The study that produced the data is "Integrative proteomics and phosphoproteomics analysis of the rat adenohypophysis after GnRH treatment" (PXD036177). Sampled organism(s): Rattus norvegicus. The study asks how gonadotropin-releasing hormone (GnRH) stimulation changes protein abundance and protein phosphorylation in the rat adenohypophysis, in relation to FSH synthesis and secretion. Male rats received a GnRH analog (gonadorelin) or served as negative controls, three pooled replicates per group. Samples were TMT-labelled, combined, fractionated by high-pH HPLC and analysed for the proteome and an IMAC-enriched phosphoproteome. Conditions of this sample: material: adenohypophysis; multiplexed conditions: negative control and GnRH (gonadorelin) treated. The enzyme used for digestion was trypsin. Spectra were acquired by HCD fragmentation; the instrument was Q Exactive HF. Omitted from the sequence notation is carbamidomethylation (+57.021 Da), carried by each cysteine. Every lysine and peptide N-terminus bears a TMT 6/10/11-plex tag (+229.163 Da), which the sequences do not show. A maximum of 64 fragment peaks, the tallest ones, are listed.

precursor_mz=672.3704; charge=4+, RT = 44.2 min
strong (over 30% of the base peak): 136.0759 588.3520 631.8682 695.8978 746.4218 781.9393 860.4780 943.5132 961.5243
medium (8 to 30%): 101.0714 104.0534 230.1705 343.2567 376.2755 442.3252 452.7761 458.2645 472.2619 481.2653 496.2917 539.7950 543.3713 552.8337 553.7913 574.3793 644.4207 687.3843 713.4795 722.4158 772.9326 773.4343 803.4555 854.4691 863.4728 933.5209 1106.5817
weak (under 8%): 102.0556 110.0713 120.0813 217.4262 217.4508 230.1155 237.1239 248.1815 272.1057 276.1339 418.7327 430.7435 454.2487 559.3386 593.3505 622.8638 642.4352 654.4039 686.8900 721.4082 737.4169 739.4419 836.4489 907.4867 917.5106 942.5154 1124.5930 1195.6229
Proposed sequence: LVTEMGTYATQSALSSSRPTK (prob. 0.99)
Mods: only the fixed ones; Molecular formula: C110[13C]8H198N28[15N]2O38S; Monoisotopic mass: 2685.4413 Da; Explained intensity: 80%; Backbone bonds with an ion: 16 of 20; Species: Rattus norvegicus; Neutral mass: 2685.452 Da
Peaks accounted for:
136.08	imm(Y)
631.87	y10^2
746.42	y12^2
781.94	y13^2
695.90	y11^2
961.52	b7
943.51	b7-18
588.35	y9^2
860.48	b6
552.83	y8^2
803.46	b5
496.29	y7^2
104.05	imm(M)
863.47	y14^2
773.43	y13-17^2
772.93	y13-18^2
230.17	whole tag
376.28	y1
574.38	y3
687.38	y11-17^2
442.33	b2
543.37	b3
452.78	y6^2
854.47	y14-18^2
101.07	imm(Q)
343.26	b1
1106.58	b8-18
1124.59	b8
1195.62	b9
737.42	y12-18^2
230.12	internal TQ
654.40	b4-18
942.52	y16^2
686.89	y11-18^2
102.06	imm(E)
622.86	y10-18^2